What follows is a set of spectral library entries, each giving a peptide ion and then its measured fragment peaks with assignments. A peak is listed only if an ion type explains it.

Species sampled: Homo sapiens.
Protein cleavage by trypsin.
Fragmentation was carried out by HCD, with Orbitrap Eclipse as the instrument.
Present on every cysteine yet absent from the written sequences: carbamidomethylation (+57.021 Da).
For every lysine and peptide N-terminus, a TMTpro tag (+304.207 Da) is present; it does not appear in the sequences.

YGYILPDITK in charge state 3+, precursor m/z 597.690
136.075 ... 11.9 "immonium Y"
185.092 ... 18.1 "internal-PD-CO"
201.123 ... 3.4 "internal-DI-CO"
213.087 ... 55.0 "internal-PD"
229.118 ... 2.0 "internal-DI"
267.682 ... 2.0 "y2-H2O(2+)"
305.214 ... 15.6 "cleaved tag"
326.171 ... 11.8 "internal-LPD"
427.218 ... 2.5 "internal-PDIT"
430.263 ... 2.5 "y5-H2O(2+)"
439.269 ... 5.4 "y5(2+)"
440.282 ... 3.6 "a1"
451.319 ... 60.7 "y1"
468.277 ... 14.2 "b1"
525.298 ... 30.2 "b2"
534.356 ... 7.1 "y2-H2O"
552.367 ... 62.7 "y2"
647.441 ... 3.6 "y3-H2O"
660.367 ... 30.6 "a3"
665.450 ... 21.4 "y3"
688.361 ... 100.0 "b3"
773.450 ... 15.5 "a4"
780.477 ... 18.2 "y4"
801.445 ... 66.8 "b4"
859.518 ... 3.1 "y5-H2O"
877.529 ... 27.3 "y5"
886.532 ... 3.5 "a5"
914.528 ... 17.6 "b5"
1126.609 ... 3.1 "b7"
Est. probability: 99%